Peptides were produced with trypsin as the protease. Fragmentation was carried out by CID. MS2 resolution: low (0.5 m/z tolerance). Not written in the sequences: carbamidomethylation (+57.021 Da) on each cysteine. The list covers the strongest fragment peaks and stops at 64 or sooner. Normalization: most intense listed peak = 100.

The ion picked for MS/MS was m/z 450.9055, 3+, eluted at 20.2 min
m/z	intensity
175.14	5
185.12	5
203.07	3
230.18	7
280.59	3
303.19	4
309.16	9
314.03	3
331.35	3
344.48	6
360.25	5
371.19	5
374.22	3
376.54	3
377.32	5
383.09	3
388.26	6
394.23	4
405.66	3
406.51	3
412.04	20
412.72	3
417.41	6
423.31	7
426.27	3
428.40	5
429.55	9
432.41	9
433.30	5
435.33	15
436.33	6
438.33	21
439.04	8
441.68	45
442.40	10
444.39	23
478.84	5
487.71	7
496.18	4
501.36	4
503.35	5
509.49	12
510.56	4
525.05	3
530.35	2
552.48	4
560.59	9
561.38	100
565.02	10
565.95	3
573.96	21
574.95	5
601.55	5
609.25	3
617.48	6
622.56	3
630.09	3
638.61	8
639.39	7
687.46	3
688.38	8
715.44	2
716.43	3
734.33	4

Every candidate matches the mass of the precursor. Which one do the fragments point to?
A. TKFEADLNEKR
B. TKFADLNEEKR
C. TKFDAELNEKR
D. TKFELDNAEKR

Result: D, TKFELDNAEKR. The counts of b and y ions that match are 9 for A, 9 for B, 9 for C and 13 for D.

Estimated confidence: high
Assigned peaks:
y1: 175.14
y2: 303.19
y3: 432.41
y4: 503.35
y5++: 309.16
y9++: 561.38
b2: 230.18
b3: 377.32
b6: 734.33